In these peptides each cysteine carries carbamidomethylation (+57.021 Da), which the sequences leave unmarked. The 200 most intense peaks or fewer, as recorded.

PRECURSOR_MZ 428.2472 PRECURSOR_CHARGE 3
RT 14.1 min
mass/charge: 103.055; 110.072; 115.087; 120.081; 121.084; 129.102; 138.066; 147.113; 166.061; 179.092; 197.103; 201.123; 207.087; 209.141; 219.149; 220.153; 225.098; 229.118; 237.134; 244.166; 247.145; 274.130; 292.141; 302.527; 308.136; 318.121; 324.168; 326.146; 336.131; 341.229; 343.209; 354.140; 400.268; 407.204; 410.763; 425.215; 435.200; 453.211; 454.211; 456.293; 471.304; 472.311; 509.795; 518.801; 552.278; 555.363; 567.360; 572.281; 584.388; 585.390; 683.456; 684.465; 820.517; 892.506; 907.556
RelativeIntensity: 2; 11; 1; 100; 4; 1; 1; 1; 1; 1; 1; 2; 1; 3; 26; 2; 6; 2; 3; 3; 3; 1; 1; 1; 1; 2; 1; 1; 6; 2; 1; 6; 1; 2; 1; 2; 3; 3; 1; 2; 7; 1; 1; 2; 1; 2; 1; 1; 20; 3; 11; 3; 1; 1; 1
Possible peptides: {"FVESHVLARPK": "firm, 99%"}
Modified residues: none; Formula: C59H95N17O15; Matched intensity: 92%; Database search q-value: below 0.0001; Order taken from the database: F1-V2
Peak labels:
110.072  imm H
120.081  imm F
121.084  imm F iso1
129.102  y1-H2O
147.113  y1
197.103  internal SH-CO
201.123  internal VE-CO
207.087  internal SH-H2O
209.141  internal HV-CO
219.149  a2
220.153  a2 iso1
225.098  internal SH
229.118  internal VE
237.134  internal HV
244.166  y2
247.145  b2
324.168  internal SHV
336.131  internal ESH-H2O
341.229  internal LAR
354.140  internal ESH
400.268  y3
410.763  y7 2+
453.211  internal VESH
454.211  internal VESH iso1
471.304  y4
472.311  y4 iso1
509.795  y9-H2O 2+
518.801  y9 2+
567.360  y5-NH3
584.388  y5
585.390  y5 iso1
683.456  y6
684.465  y6 iso1
820.517  y7
907.556  y8

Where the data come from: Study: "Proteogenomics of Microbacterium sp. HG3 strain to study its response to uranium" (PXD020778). Biological source: Microbacterium sp. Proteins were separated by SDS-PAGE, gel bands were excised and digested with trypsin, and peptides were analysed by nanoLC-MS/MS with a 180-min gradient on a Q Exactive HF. Sample details: strain: HG3. Peptides were generated by digestion with trypsin. Which instrument? Q Exactive HF.